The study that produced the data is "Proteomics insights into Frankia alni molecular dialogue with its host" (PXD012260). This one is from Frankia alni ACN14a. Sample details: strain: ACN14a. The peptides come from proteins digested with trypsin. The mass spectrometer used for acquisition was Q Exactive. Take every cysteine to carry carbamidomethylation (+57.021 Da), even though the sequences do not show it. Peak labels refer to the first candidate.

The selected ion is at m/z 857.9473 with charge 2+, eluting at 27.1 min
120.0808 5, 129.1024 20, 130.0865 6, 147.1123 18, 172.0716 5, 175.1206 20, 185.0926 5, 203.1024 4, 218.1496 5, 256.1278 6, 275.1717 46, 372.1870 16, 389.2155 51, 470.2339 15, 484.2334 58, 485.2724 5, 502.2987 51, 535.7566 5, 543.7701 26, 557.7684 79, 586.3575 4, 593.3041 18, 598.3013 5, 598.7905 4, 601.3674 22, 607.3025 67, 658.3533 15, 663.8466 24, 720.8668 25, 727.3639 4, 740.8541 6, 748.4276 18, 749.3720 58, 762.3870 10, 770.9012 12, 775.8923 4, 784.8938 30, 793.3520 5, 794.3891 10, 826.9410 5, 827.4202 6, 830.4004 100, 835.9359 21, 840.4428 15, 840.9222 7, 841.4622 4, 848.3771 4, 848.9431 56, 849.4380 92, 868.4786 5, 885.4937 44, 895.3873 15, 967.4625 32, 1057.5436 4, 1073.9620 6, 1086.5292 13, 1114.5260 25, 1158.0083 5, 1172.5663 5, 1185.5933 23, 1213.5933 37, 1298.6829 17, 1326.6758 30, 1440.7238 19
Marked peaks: 120.0808 Imm-F | 129.1024 y1-H2O | 130.0865 y1-NH3 | 147.1123 y1 | 172.0716 NG internal | 185.0926 b2-H2O | 203.1024 b2 | 218.1496 y2 | 256.1278 b3-H2O | 275.1717 y3 | 372.1870 y4-NH3 | 389.2155 y4 | 484.2334 b9(2+) | 485.2724 y5-NH3 | 502.2987 y5 | 557.7684 b10(2+) | 598.3013 b11-H2O(2+) | 598.7905 b11-NH3(2+) | 601.3674 y6 | 607.3025 b11(2+) | 658.3533 b6 | 663.8466 b12(2+) | 720.8668 b13(2+) | 740.8541 b14-NH3(2+) | 748.4276 y7 | 749.3720 b14(2+) | 775.8923 b15-H2O(2+) | 784.8938 b15(2+) | 830.4004 b8 | 848.9431 parent-H2O(2+) | 849.4380 parent-NH3(2+) | 885.4937 y8 | 967.4625 b9 | 1057.5436 y10 | 1086.5292 a10 | 1114.5260 b10 | 1172.5663 y11 | 1213.5933 b11 | 1298.6829 a12 | 1326.6758 b12 | 1440.7238 b13
Peptide candidates:
1) TTAIRDGDHFVLNGAK (confidence 99%)
Chemical formula: C74H119N23O24
Theoretical neutral mass: 1713.8798 Da
Precursor mass error: +0.1 ppm
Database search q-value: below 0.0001
Source protein: Acyl-CoA dehydrogenase, long-chain specific (LCAD) (FRAAL2362, Q0RN78)